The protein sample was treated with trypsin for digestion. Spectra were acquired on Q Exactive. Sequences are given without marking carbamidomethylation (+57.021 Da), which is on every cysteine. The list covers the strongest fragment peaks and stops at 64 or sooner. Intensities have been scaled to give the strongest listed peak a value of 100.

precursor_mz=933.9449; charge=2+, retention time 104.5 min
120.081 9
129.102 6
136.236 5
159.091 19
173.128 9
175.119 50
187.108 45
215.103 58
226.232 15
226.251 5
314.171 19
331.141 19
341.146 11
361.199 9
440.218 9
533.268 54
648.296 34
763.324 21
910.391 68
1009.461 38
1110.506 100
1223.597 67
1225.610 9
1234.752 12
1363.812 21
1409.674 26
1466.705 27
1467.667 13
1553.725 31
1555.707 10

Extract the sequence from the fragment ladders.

Precursor neutral mass is 1865.875 Da (m/z 933.9449, charge state 2+).

The y ions, taken from the C-terminus, build up from water plus a proton (19.018):
y1 175.119: +156.101 = R
y ion 533.268: +358.149 = an unread stretch
y ion 648.296: +115.028 = D
y ion 763.324: +115.028 = D
y ion 910.391: +147.067 = F
y ion 1009.461: +99.070 = V
y ion 1110.506: +101.045 = T
y ion 1223.597: +113.091 = L/I
y ion 1409.674: +186.077 = W
y ion 1466.705: +57.031 = G
y ion 1553.725: +87.020 = S
What remains between the final y ion and the whole peptide (MH+)? 313.16 = an unread stretch

b ladder from the N-terminus, baseline proton = 1.007:
b2 215.103: +214.096 = a mass that would fit D + V
b3 314.171: +99.068 = V

What the steps support is [214.096 Da]VSGWLTVFDD[358.149 Da]R; they leave the rest open. Each L may be isoleucine.

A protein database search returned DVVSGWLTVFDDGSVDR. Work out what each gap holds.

The gap of 214.096 is DV, calculated 214.095.
The gap of 358.149 is GSVD, calculated 358.149.
Its calculated mass is 1865.880 Da, and the precursor gives 1865.875.

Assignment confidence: 99%
Ions assigned: 175.12 [y1], 533.27 [y5], 648.30 [y6], 763.32 [y7], 910.39 [y8], 1009.46 [y9], 1110.51 [y10], 1223.60 [y11], 1409.67 [y12], 1466.71 [y13], 1553.73 [y14], 215.10 [b2], 314.17 [b3], 440.22 [b5-H2O], 187.11 [a2], 331.14 [internal-SGW], 120.08 [imm F], 159.09 [imm W]